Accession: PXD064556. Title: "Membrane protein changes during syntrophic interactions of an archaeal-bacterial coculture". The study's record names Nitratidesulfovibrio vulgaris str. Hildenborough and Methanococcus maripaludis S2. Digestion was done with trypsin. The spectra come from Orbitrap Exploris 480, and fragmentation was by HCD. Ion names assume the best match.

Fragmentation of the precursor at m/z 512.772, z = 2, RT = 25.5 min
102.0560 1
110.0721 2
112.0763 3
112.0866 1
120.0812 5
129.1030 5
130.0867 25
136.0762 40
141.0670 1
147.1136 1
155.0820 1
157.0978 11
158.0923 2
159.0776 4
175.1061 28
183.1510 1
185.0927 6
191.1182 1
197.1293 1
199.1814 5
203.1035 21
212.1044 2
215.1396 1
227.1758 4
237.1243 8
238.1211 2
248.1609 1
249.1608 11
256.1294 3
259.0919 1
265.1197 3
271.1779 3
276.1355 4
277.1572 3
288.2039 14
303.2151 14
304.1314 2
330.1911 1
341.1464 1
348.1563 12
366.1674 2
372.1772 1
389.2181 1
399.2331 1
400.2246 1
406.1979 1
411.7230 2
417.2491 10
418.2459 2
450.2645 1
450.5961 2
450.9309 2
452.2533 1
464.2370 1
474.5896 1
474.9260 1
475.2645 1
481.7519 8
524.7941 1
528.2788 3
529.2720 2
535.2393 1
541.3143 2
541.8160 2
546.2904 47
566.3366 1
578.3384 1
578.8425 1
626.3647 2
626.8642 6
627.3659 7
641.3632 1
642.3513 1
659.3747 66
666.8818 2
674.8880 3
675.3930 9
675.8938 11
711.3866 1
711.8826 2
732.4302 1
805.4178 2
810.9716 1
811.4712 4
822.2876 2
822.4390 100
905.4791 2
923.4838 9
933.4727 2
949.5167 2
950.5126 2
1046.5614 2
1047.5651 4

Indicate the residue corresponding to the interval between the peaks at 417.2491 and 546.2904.
It works out to 129.0413, which fits glutamate (E) (residue mass 129.0426).

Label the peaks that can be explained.
y2+ +LR 288.2039; y3+ +E 417.2491; y4+ +E 546.2904; y5+ +L 659.3747; y5++ 330.1911; y6+ +Y 822.4390; y6++ 411.7230; y7+ +T 923.4838; b2+ +TT 203.1035; b3+ +Y 366.1674; y1-NH3+ 158.0923; y2-NH3+ 271.1779; y3-H2O+ 399.2331; y3-NH3+ 400.2246; y4-H2O+ 528.2788; y5-H2O+ 641.3632; y5-NH3+ 642.3513; y6-NH3+ 805.4178; y7-H2O+ 905.4791; b2-H2O+ 185.0927; b3-H2O+ 348.1563; a2+ 175.1061; int(TY-CO) 237.1243; int(YL-CO) 249.1608; int(EE) 259.0919; int(TY) 265.1197; int(YL) 277.1572; int(LEE) 372.1772; int(YLE) 406.1979; int(YLEE) 535.2393; immonium E 102.0560; immonium R-NH3 112.0866; immonium Y 136.0762

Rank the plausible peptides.
TTYLEELR (99%)

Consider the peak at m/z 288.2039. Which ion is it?
m/z 288.2039 is due to y2+, that is, the last 2 residues (LR), charge 1+.

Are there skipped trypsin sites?
No.

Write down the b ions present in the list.
b2 and b3.